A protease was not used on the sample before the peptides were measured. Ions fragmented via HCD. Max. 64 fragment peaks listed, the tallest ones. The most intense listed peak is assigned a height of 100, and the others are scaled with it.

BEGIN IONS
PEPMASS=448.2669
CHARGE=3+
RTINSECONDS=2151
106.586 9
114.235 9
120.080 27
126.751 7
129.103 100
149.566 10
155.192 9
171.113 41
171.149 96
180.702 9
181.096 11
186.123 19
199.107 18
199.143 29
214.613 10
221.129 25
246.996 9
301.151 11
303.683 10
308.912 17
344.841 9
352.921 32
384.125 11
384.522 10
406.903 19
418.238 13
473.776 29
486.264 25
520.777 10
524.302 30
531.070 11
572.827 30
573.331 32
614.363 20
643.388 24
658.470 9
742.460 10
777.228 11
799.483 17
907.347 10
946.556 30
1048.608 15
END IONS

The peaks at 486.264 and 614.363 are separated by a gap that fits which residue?
Taking the difference yields 128.099, in agreement with lysine (K), residue mass 128.095.

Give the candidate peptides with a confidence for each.
1. VVPTFGKKKGPNA: 0.99

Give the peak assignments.
y3 (301.151); y5 (486.264); y6 (614.363); y7 (742.460); y8 (799.483); y9 (946.556); y9^2 (473.776); y10^2 (524.302); y11^2 (572.827); b2 (199.143); a2 (171.149); int(PT-CO) (171.113); int(PT-H2O) (181.096); int(GK) (186.123); int(PT) (199.107); F immonium (120.080); y11^2 13C (573.331)

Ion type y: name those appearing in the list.
y3, y5, y6, y7, y8, y9, y10 and y11.

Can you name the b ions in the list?
b2.

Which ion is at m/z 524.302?
m/z 524.302: y10^2, the last 10 residues (TFGKKKGPNA), charge 2+.